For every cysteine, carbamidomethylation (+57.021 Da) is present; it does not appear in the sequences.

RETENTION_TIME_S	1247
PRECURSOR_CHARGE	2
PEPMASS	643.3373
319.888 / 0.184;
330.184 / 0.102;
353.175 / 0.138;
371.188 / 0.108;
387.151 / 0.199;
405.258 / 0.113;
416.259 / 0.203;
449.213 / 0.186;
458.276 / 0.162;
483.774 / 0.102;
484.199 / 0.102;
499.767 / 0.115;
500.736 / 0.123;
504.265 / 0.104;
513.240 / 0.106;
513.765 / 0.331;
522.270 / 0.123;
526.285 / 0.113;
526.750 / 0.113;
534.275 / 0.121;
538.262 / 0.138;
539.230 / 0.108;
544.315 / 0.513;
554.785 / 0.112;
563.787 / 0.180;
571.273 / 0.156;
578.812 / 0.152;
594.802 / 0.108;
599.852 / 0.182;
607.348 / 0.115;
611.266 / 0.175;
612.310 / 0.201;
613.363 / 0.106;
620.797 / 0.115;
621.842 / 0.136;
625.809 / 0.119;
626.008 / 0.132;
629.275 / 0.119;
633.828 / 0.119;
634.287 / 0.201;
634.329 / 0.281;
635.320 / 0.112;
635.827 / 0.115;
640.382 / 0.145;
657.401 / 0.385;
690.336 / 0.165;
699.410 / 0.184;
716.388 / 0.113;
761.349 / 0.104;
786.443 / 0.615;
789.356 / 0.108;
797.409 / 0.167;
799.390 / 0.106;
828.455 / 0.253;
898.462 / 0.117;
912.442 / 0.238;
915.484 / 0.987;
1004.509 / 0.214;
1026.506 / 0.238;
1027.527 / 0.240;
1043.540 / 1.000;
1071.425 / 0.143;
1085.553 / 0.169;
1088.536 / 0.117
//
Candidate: [Acetyl]-SIQEELQQLR (0.75)
Observed mass: 1284.660 Da
Assignments: b3-H2O (353.175) | b3 (371.188) | int QEE (387.151) | y3 (416.259) | y8-NH3 2+ (513.765) | y8 2+ (522.270) | y4 (544.315) | y9 2+ (578.812) | b5-H2O (611.266) | b5 (629.275) | precursor-H2O 2+ (634.329) | y5 (657.401) | y6 (786.443) | y7-NH3 (898.462) | y7 (915.484) | y8-NH3 (1026.506) | y8 (1043.540)

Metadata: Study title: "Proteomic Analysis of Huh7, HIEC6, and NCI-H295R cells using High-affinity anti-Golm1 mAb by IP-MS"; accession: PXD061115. The sample material stems from Homo sapiens. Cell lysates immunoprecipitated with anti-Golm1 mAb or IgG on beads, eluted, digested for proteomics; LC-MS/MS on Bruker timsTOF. Sample conditions: strain: HIEC-6; treatment: anti-Golm1 (GP73) antibody pull-down; extract: immunoprecipitation. The peptides come from proteins digested with trypsin. Acquired on Bruker Daltonics timsTOF series.